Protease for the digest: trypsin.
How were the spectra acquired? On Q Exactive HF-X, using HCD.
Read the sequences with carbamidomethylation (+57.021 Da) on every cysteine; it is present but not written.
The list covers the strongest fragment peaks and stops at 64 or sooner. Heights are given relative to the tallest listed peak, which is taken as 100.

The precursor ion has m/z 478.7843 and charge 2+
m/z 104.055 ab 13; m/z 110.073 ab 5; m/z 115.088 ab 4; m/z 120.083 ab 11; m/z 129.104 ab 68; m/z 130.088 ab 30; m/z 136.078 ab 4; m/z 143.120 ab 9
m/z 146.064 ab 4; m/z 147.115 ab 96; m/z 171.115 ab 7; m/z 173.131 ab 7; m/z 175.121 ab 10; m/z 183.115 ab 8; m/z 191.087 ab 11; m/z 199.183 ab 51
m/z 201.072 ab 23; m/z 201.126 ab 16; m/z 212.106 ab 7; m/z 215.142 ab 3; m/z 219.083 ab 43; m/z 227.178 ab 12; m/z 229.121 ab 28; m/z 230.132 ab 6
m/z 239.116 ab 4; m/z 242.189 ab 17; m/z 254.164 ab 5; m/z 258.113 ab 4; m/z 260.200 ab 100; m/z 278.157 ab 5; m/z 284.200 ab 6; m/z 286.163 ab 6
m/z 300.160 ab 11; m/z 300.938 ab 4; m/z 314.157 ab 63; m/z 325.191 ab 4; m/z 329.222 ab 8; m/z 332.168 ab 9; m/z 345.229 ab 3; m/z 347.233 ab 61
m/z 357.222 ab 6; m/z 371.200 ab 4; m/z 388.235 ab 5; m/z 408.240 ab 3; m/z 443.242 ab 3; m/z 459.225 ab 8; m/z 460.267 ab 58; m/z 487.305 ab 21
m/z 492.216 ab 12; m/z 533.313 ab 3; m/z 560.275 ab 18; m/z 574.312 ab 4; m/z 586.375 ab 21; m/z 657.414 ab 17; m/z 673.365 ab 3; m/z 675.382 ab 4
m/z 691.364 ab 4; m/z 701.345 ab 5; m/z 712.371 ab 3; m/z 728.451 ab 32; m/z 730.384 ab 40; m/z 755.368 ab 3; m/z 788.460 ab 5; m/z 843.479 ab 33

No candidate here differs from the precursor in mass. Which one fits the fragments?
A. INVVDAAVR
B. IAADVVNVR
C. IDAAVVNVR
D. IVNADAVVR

C = IDAAVVNVR. Count the b and y ions that match: 3 for A, 6 for B, 10 for C and 2 for D.

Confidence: 90%
Marked peaks: {"843.48": "y8", "728.45": "y7", "229.12": "b2", "586.38": "y5", "487.31": "y4", "657.41": "y6", "201.13": "a2", "300.16": "b3", "175.12": "y1", "388.24": "y3", "371.20": "b4"}